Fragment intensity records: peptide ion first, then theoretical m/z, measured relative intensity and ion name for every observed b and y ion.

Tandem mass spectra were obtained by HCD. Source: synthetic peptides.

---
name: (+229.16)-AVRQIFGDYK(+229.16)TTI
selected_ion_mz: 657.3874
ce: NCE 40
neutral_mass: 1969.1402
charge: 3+
m_z: [132.10, 233.15, 278.69, 301.21, 342.72, 399.26, 400.28, 472.80, 501.31, 556.38, 558.82, 640.35, 684.44, 691.46, 797.52, 818.98, 835.48, 854.52, 944.59, 969.55, 1026.57, 1116.64, 1173.64, 1279.70, 1286.72]
int: [4, 9, 29, 18, 16, 9, 20, 7, 6, 16, 100, 6, 3, 11, 3, 3, 2, 24, 3, 4, 12, 17, 7, 4, 1]
ion: ["y1", "y2", "b3++", "b1", "b4++", "b5++", "b2", "b6++", "b7++", "b3", "b8++", "b9++", "b4", "y4", "b5", "b10++", "y12++", "y5", "b6", "y6", "y7", "b8", "y8", "b9", "y9"]

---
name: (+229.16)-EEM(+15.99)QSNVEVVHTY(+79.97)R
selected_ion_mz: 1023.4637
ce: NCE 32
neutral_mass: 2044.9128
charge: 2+
m_z: [175.12, 359.21, 418.15, 488.26, 519.20, 635.29, 656.26, 755.32, 763.35, 764.37, 854.39, 964.42, 1063.49, 1082.50, 1192.54, 1196.55, 1283.58, 1291.60, 1390.67]
int: [54, 59, 22, 69, 42, 13, 100, 52, 14, 10, 41, 11, 14, 16, 16, 11, 20, 21, 23]
ion: ["y1", "b1", "y2", "b2", "y3", "b3", "y4", "y5", "b4", "b11++", "y6", "b6", "b7", "y8", "b8", "y9", "y10", "b9", "b10"]

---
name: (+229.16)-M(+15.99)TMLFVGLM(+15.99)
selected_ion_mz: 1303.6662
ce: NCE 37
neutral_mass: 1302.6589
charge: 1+
m_z: [166.05, 279.14, 336.16, 377.21, 435.23, 478.25, 609.29, 722.38, 869.45, 968.51, 1025.54]
int: [25, 8, 5, 38, 5, 47, 100, 97, 75, 19, 17]
ion: ["y1", "y2", "y3", "b1", "y4", "b2", "b3", "b4", "b5", "b6", "b7"]

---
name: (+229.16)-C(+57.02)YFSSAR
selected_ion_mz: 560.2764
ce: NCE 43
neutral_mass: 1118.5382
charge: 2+
m_z: [175.12, 246.16, 333.19, 390.20, 420.22, 553.26, 567.29, 700.33, 730.35, 787.36, 874.40]
int: [100, 9, 9, 57, 11, 63, 13, 32, 17, 23, 13]
ion: ["y1", "y2", "y3", "b1", "y4", "b2", "y5", "b3", "y6", "b4", "b5"]

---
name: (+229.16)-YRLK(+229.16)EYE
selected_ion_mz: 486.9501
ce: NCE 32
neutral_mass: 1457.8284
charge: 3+
m_z: [148.06, 275.17, 311.12, 393.23, 533.81, 797.42, 910.51]
int: [78, 74, 100, 26, 22, 17, 13]
ion: ["y1", "b2++", "y2", "b1", "y6++", "y4", "y5"]

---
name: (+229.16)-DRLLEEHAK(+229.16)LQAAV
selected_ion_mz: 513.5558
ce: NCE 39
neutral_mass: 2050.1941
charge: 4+
m_z: [118.09, 189.12, 345.20, 364.24, 374.88, 398.55, 428.76, 493.28, 517.64, 555.33, 561.81, 597.33, 598.02, 598.35, 621.70, 832.50, 856.51, 985.55]
int: [14, 8, 5, 3, 54, 23, 20, 100, 69, 47, 70, 19, 46, 41, 8, 2, 3, 6]
ion: ["y1", "y2", "b1", "b4++", "b7+++", "b8+++", "b5++", "b6++", "b9+++", "b10+++", "b7++", "b8++", "b11+++", "y9++", "b12+++", "b10++", "b5", "b6"]

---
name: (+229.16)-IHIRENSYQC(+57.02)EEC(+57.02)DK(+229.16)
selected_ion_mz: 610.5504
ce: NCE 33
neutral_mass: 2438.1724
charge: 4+
m_z: [326.17, 343.25, 360.54, 376.28, 390.69, 414.90, 457.58, 480.31, 491.30, 496.80, 510.93, 535.23, 540.31, 553.94, 621.84, 651.33, 685.87, 765.89, 780.38, 830.41, 894.93, 909.42, 1069.45]
int: [16, 4, 2, 46, 2, 2, 15, 3, 57, 4, 6, 2, 27, 1, 57, 66, 100, 24, 24, 35, 22, 4, 2]
ion: ["y3++", "b1", "b7+++", "y1", "y4++", "b8+++", "b9+++", "b2", "y2", "b6++", "b10+++", "y6++", "b7++", "b11+++", "b8++", "y3", "b9++", "b10++", "y4", "b11++", "b12++", "y5", "y6"]

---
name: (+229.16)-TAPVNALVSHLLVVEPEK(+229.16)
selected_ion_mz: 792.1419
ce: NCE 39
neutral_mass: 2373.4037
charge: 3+
m_z: [331.22, 376.28, 402.26, 499.31, 505.32, 598.38, 602.37, 610.35, 646.89, 666.90, 712.42, 723.44, 731.41, 772.97, 783.46, 822.51, 830.48, 887.03, 896.54, 929.55, 995.61, 1042.63, 1082.64, 1155.72, 1292.78, 1379.81]
int: [7, 26, 19, 1, 4, 11, 100, 39, 2, 32, 15, 22, 25, 9, 34, 2, 30, 2, 26, 20, 18, 21, 30, 7, 2, 1]
ion: ["b1", "y1", "b2", "b3", "y2", "b4", "y3", "b10++", "y9++", "b11++", "b5", "b12++", "y4", "b13++", "b6", "b14++", "y5", "b15++", "b7", "y6", "b8", "y7", "b9", "y8", "y9", "y10"]

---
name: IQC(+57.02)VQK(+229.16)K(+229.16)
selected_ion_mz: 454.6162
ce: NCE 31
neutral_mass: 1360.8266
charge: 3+
m_z: [242.15, 367.27, 376.28, 431.30, 480.83, 560.85, 624.88]
int: [15, 11, 17, 25, 26, 100, 13]
ion: ["b2", "y2++", "y1", "y3++", "y4++", "y5++", "y6++"]

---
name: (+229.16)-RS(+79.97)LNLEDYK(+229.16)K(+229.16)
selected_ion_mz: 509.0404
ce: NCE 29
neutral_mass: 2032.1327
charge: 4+
m_z: [277.14, 333.68, 367.27, 376.28, 390.70, 447.24, 448.80, 494.30, 506.32, 511.77, 569.28, 570.84, 627.38, 684.40, 740.94]
int: [69, 13, 8, 46, 76, 24, 85, 11, 74, 27, 27, 100, 83, 65, 37]
ion: ["b2++", "b3++", "y2++", "y1", "b4++", "b5++", "y3++", "y8+++", "y4++", "b6++", "b7++", "y5++", "y6++", "y7++", "y8++"]